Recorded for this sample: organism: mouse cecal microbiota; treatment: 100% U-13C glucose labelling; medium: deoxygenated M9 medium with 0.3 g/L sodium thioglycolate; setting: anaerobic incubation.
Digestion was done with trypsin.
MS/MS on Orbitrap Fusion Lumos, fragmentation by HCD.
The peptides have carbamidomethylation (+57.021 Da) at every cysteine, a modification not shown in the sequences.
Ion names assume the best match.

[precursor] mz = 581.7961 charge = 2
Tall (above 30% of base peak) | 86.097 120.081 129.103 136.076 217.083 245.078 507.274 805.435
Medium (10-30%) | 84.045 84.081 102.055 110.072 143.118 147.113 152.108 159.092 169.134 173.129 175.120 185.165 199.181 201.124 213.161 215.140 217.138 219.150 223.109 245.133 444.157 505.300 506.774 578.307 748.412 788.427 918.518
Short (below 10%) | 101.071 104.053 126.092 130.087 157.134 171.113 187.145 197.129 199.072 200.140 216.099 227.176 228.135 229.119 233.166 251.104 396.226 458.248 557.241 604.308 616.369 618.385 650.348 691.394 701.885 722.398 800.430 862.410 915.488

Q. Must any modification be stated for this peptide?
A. No, there is none to report.

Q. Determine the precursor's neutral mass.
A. First m/z − 1.00728, then × 2: 1161.578 Da.

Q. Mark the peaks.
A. [(84.05, "Imm-E-H2O"), (86.10, "Imm-L/I"), (102.06, "Imm-E"), (120.08, "Imm-F"), (175.12, "y1"), (217.08, "a2"), (228.14, "internal-LGG"), (245.08, "b2"), (507.27, "y4"), (578.31, "y5"), (691.39, "y6"), (748.41, "y7"), (805.44, "y8"), (918.52, "y9")]

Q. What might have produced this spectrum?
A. DELGGLANAFR
Confidence in the match: very high, 99%

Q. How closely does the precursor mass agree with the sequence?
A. Error in ppm: -0.2 (calculated m/z 581.7962).

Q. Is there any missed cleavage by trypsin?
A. No site was missed.